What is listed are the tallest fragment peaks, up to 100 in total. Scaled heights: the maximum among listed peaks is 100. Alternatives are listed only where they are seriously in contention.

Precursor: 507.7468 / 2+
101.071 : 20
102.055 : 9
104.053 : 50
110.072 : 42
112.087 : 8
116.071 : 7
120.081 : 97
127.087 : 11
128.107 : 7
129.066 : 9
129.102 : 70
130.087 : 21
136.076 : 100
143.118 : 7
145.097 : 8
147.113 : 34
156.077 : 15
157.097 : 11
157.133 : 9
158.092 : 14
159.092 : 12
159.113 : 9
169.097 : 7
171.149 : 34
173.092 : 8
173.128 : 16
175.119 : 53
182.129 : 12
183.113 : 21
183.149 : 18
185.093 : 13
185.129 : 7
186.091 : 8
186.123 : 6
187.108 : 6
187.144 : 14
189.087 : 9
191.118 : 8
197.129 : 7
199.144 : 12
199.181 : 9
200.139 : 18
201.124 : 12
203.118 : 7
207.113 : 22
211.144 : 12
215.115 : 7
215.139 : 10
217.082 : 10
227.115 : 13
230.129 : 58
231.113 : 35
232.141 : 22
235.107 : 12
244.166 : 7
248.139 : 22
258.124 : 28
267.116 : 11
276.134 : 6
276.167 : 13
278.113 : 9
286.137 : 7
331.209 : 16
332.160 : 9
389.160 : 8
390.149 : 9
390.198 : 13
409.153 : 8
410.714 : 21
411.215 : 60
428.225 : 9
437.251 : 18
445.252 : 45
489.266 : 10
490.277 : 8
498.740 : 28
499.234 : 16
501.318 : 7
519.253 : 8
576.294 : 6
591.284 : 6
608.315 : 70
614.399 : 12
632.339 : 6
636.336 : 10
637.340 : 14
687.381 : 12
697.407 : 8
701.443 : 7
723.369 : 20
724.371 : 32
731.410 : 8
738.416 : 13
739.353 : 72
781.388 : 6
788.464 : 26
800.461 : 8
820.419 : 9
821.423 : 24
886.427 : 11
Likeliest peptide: QFMYNVGR
Estimated confidence: near certain
Also possible: none
PTMs: none
Calculated monoisotopic mass: 1013.4753 Da
Error: +3.7 ppm
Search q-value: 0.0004
Protein: LD43819p (Dmel\CG1416, Q9V9Q4)
Protein positions: 137-144
Taxon: Drosophila melanogaster
Order not shown by the fragments: none
Peaks accounted for: y1 = 175.119 | y2 = 232.141 | y3 = 331.209 | y4 = 445.252 | y5 = 608.315 | y6 = 739.353 | y7 = 886.427 | b2 = 276.134 | y1-NH3 = 158.092 | y2-NH3 = 215.115 | y4-NH3 = 428.225 | y5-NH3 = 591.284 | b2-H2O = 258.124 | b3-H2O = 389.160 | b3-NH3 = 390.149 | a1 = 101.071 | a2 = 248.139 | prec-H2O^2 = 498.740 | prec-NH3^2 = 499.234 | MYN internal = 409.153 | Imm-M = 104.053 | Imm-R-NH3 = 112.087 | Imm-F = 120.081 | Imm-Y = 136.076

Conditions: Species: Drosophila melanogaster. The study asks how piRNA precursors from dual-strand clusters in Drosophila ovaries are exported from the nucleus, and identifies Bootlegger and Nxf3 as required factors. Nxf3 was immunoprecipitated from wild-type ovaries and its co-purifying proteins were identified by mass spectrometry. Recorded for this sample: strain: w1118; material: ovary; genotype: wild type (control); time: 3-5 days old; treatment: Nxf3 immunoprecipitation; extract: anti-Nxf3 immunoprecipitate, on-bead trypsin digest. Protease: trypsin. MS/MS on Q Exactive HF, fragmentation by HCD.